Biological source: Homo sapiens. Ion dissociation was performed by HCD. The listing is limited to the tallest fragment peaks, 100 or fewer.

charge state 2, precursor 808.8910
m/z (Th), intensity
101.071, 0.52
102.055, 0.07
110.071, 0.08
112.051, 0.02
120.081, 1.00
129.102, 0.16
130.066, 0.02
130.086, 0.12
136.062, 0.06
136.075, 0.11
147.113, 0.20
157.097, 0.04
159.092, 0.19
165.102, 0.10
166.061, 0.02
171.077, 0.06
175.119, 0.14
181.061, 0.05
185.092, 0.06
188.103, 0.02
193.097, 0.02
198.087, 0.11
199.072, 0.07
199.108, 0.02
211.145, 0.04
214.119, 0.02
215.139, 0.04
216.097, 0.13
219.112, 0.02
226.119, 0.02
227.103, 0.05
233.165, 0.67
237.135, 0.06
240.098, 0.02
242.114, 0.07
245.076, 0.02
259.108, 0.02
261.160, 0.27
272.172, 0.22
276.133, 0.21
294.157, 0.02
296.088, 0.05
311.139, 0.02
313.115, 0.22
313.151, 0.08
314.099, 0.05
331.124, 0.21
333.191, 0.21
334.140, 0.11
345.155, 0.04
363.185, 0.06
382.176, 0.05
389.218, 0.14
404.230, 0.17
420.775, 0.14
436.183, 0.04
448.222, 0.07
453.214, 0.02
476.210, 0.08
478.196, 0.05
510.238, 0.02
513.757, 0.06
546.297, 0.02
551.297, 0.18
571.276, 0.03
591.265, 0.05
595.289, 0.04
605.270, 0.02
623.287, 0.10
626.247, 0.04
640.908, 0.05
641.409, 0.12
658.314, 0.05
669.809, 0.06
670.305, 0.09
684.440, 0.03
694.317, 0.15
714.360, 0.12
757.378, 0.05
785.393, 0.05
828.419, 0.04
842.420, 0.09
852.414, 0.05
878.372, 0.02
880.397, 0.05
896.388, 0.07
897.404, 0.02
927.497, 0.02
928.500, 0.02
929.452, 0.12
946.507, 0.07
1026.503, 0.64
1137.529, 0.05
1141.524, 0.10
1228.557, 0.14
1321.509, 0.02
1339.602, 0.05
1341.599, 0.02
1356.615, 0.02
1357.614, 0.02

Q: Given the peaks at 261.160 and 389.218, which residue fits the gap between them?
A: Between the peaks lies a gap of 128.058, matching glutamine (Q), for which the residue mass is 128.059.

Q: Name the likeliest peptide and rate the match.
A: {"LFQSDPSGAYFAWK": 0.99}

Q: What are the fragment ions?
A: 120.081 is imm(F), 233.165 is a2, 1026.503 is y9, 101.071 is imm(Q), 261.160 is b2, 313.115 is internal-QSD-H2O, 333.191 is y2, 276.133 is internal-FQ, 331.124 is internal-QSD, 147.113 is y1, 159.092 is imm(W), 551.297 is y4, 404.230 is y3, 129.102 is y1-H2O, 1228.557 is y11, 389.218 is b3, 216.097 is internal-QS, 130.086 is y1-NH3, 714.360 is y5, 929.452 is y8, 198.087 is internal-QS-H2O, 136.075 is imm(Y), 1141.524 is y10, 842.420 is y7, 670.305 is y12-NH3^2, 313.151 is internal-PSGA, 242.114 is internal-PSG, 669.809 is y12-H2O^2, 185.092 is internal-PS, 513.757 is y9^2, 382.176 is internal-AYF, 478.196 is internal-FQSD, 785.393 is y6, 1339.602 is y12-NH3, 157.097 is internal-PS-CO, 311.139 is internal-YF, 219.112 is internal-FA, 188.103 is internal-QS-CO, 1357.614 is y12 13C, 1356.615 is y12, 453.214 is internal-AYFA

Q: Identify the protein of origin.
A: Proteasome subunit alpha type-2 (PSMA2, P25787), residues 146 to 159.

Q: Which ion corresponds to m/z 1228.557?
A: Peak at m/z 1228.557, assigned y11: the last 11 residues (SDPSGAYFAWK), charge 1+.

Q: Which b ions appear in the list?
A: b2 and b3.

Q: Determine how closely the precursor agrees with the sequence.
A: That is an error of +0.2 ppm, since the calculated m/z is 808.8908.